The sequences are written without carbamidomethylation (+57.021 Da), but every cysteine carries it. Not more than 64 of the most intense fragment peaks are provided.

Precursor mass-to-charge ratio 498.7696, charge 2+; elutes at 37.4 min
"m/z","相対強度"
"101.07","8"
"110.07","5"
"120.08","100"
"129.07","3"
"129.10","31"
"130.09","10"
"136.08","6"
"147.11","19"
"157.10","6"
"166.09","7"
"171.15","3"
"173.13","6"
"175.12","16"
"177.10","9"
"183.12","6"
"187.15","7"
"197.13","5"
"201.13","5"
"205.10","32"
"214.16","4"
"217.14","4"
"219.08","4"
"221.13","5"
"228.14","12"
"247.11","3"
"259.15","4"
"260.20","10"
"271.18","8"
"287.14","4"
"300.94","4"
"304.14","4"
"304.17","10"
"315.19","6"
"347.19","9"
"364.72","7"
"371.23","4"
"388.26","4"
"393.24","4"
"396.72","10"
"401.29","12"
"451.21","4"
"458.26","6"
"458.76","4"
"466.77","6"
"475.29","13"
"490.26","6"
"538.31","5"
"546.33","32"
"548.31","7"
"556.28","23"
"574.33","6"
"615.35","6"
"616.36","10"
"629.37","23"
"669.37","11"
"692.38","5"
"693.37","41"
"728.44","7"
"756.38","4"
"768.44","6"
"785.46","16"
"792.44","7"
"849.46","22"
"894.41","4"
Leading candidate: FGVM[+15.9949]ASQLK [0.99]
Elemental formula: C44H73N11O13S | Monoisotopic mass: 995.5110 Da | Cleavages seen: 8 of 8 | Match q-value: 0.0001 | Precursor neutral mass: 995.525 Da | Order not fixed by the main ion series: none
Fragment ions:
101.07: imm(Q)
120.08: imm(F)
129.10: y1-H2O
130.09: y1-NH3
147.11: y1
157.10: int GV
177.10: a2
205.10: b2
219.08: int M[+15.9949]A
247.11: int VM[+15.9949]
260.20: y2
287.14: int ASQ
304.14: int GVM[+15.9949]
304.17: b3
315.19: y6-CH4SO++
347.19: y6++
364.72: y7-CH4SO++
371.23: y3-NH3
388.26: y3
396.72: y7++
451.21: b4
458.26: y4-NH3
466.77: precursor-CH4SO++
475.29: y4
490.26: precursor-NH3++
546.33: y5
629.37: y6-CH4SO
693.37: y6
728.44: y7-CH4SO
785.46: y8-CH4SO
792.44: y7
849.46: y8

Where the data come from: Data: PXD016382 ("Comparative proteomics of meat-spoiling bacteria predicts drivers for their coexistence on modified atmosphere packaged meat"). Recorded for this sample: material: bacterial cells; medium: meat simulation medium; time: exponential growth phase. Enzyme used for proteolysis: trypsin. Mass spectrometer: Q Exactive HF-X. Fragmentation method: HCD.